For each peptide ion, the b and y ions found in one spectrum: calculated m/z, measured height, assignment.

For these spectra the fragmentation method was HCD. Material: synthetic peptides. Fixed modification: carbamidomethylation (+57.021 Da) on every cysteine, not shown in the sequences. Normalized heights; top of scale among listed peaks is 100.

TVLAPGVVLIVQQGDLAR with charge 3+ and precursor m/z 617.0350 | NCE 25
175.119 (12) [y1],
201.123 (82) [b2],
246.156 (11) [y2],
314.207 (37) [b3],
359.240 (11) [y3],
385.245 (25) [b4],
394.206 (13) [y7^2],
443.741 (17) [y8^2],
474.267 (11) [y4],
500.283 (9) [y9^2],
531.289 (66) [y5],
556.825 (7) [y10^2],
638.387 (16) [b7],
659.347 (72) [y6],
732.930 (100) [y14^2],
737.456 (34) [b8],
768.449 (22) [y15^2],
787.406 (89) [y7],
824.991 (9) [y16^2],
850.540 (32) [b9],
886.474 (80) [y8],
963.624 (16) [b10],
999.558 (32) [y9],
1062.692 (3) [b11],
1112.642 (17) [y10],
1211.711 (7) [y11]

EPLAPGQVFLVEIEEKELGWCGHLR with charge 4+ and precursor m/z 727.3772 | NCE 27
175.119 (2) [y1],
411.224 (5) [b4],
443.211 (1) [y7^2],
482.283 (4) [y4],
542.940 (1) [y13^3],
618.977 (2) [y15^3],
628.322 (2) [y10^2],
642.314 (4) [y5],
656.672 (1) [y16^3],
692.843 (4) [y11^2],
693.357 (5) [b7],
705.695 (2) [y17^3],
738.717 (1) [y18^3],
757.364 (5) [y12^2],
792.425 (5) [b8],
800.411 (1) [y20^3],
813.906 (9) [y13^2],
828.393 (2) [y6],
832.762 (100) [y21^3],
856.441 (8) [y22^3],
878.428 (12) [y14^2],
885.415 (6) [y7],
927.962 (14) [y15^2],
939.493 (4) [b9],
984.504 (10) [y16^2],
998.499 (2) [y8],
1052.578 (2) [b10],
1058.038 (12) [y17^2],
1107.572 (4) [y18^2],
1127.542 (1) [y9],
1200.112 (2) [y20^2]

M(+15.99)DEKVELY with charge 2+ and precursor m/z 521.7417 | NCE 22
182.081 (100) [y1],
263.070 (8) [b2],
295.165 (29) [y2],
374.663 (9) [b6^2],
392.112 (5) [b3],
424.208 (2) [y3],
431.205 (45) [b7^2],
520.207 (3) [b4],
523.276 (1) [y4],
619.276 (8) [b5],
651.371 (4) [y5],
748.318 (41) [b6],
780.414 (7) [y6],
861.402 (65) [b7],
895.441 (4) [y7]

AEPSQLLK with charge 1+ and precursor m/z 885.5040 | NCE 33
147.113 (13) [y1],
260.197 (20) [y2],
373.281 (27) [y3],
385.172 (73) [b4],
501.340 (8) [y4],
513.230 (100) [b5],
626.314 (67) [b6],
739.398 (2) [b7]

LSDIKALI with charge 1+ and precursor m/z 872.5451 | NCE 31
201.123 (14) [b2],
316.150 (100) [b3],
429.234 (32) [b4],
444.318 (36) [y4],
557.329 (9) [b5],
557.402 (6) [y5],
628.366 (93) [b6],
741.451 (47) [b7],
759.461 (4) [y7]